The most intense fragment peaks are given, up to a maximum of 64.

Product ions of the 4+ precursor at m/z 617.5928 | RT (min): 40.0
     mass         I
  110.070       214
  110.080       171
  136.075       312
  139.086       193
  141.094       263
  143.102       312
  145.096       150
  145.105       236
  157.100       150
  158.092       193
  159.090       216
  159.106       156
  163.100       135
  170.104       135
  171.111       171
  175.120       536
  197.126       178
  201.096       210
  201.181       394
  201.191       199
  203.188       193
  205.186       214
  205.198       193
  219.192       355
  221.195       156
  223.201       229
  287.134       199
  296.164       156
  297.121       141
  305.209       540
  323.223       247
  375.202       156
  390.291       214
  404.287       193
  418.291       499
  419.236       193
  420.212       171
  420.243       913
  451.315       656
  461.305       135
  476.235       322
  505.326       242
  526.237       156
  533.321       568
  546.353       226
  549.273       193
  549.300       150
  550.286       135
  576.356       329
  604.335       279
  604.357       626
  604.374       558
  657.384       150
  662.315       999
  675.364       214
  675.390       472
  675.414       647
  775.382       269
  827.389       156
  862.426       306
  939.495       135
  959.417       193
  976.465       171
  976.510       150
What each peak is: y1-17 at 158.092, y1 at 175.120, y2-17 at 287.134, y3 at 375.202, b1 at 420.243, a2 at 505.326, b2 at 533.321, a3 at 576.356, b3 at 604.357, b4-18 at 657.384, y6 at 662.315, b4 at 675.390, y7 at 775.382, y8 at 862.426, y9 at 976.465
First choice: [iTRAQ8plex]-DLAALGDK[iTRAQ8plex]VNSLGETAER 99%
Modifications: an iTRAQ 8-plex tag on the N-terminus and an iTRAQ 8-plex tag on K8 | Formula: C91[13C]14H179N29[15N]2O36 | Explained intensity: 34% | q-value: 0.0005 | Taxon: Felis catus | Order not shown by the fragments: L5-V9, G13-T15, A16-E17

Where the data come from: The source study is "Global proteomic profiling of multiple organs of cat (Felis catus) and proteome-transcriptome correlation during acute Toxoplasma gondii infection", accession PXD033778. Species: Felis catus. The sample: time: 7 days post-infection. For digestion, trypsin was used. The instrument in this experiment was TripleTOF 5600.